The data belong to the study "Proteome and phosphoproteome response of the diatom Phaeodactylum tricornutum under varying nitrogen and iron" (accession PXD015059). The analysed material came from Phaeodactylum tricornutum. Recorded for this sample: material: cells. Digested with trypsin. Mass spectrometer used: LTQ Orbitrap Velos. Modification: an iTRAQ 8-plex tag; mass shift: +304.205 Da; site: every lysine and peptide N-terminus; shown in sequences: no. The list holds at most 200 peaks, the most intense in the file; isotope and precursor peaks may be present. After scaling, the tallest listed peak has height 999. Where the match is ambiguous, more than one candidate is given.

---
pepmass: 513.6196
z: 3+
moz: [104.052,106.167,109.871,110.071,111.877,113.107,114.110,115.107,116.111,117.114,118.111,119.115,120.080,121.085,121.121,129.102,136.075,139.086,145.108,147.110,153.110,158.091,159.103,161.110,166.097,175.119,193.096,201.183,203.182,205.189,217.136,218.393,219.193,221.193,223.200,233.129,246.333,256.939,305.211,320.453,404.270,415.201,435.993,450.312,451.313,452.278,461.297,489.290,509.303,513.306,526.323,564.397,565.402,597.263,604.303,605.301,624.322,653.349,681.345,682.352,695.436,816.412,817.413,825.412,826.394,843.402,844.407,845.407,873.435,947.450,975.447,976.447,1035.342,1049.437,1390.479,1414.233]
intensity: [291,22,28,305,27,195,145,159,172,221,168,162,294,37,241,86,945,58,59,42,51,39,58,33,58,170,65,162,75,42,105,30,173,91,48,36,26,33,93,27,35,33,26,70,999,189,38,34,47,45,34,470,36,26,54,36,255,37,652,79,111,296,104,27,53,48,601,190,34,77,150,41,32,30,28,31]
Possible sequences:
* FGDGYMIK (99%)
Modified residues: only the fixed ones
Elemental formula: C57[13C]14H111N15[15N]2O18S
Explained intensity: 71%
Cleavages seen: 7 of 7
Protein: 40S ribosomal protein S3 (PTTT1_LOCUS48899, A0A8J9X6S6)
Taxon: Phaeodactylum tricornutum
Neutral mass: 1537.837 Da
Residues the ladder does not order: none
Labelled peaks: 104.052: imm. M | 113.107: reporter ion | 114.110: reporter ion | 115.107: reporter ion | 116.111: reporter ion | 117.114: reporter ion | 118.111: reporter ion | 119.115: reporter ion | 121.121: reporter ion | 136.075: imm. Y | 305.211: cleaved tag | 451.313: y1 | 452.278: b1 | 509.303: b2 | 564.397: y2 | 565.402: y2 isotope | 624.322: b3 | 653.349: a4 | 681.345: b4 | 682.352: b4 isotope | 695.436: y3 | 816.412: a5 | 817.413: a5 isotope | 826.394: b5-H2O | 844.407: b5 | 845.407: b5 isotope | 947.450: a6 | 975.447: b6 | 976.447: b6 isotope